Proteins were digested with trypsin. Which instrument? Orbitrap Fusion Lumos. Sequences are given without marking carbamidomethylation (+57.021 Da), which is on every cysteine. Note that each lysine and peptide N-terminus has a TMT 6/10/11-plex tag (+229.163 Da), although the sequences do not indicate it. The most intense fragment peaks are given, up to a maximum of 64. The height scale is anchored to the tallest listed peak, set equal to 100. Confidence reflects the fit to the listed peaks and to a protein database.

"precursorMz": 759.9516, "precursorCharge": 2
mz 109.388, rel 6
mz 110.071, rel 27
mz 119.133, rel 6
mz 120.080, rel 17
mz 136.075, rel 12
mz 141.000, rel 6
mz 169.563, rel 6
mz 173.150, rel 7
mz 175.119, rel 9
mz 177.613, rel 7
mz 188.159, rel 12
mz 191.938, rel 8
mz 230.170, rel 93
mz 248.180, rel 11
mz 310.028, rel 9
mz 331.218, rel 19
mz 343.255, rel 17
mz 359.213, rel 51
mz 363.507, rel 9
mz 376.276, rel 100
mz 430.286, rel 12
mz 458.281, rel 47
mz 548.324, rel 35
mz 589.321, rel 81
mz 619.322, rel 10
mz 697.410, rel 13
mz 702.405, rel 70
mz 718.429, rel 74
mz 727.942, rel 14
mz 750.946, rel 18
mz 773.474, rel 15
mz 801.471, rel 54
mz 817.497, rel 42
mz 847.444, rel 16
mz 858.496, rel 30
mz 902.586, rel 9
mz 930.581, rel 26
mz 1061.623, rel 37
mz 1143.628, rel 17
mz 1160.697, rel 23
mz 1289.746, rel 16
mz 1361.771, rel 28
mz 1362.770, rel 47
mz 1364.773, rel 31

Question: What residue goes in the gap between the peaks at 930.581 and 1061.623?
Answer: A residue mass of 131.040, that of methionine (M), matches the observed gap of 131.042.

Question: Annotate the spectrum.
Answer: y1 = 376.276; y3 = 548.324; y5 = 718.429; y6 = 817.497; y7 = 930.581; y8 = 1061.623; y9 = 1160.697; b1 = 359.213; b2 = 458.281; b3 = 589.321; b4 = 702.405; b5 = 801.471; b6 = 858.496; b9 = 1143.628; a1 = 331.218; a2 = 430.286; a5 = 773.474; prec-H2O++ = 750.946; intact tag = 230.170

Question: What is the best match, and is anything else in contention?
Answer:
  EVMLVGIGDK, probability 0.99

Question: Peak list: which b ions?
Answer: b1, b2, b3, b4, b5, b6 and b9.

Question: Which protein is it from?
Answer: ATP synthase subunit gamma (ATP5F1C, A0ABI7YGW2), residues 127 to 136.

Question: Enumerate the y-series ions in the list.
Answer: y1, y3, y5, y6, y7, y8 and y9.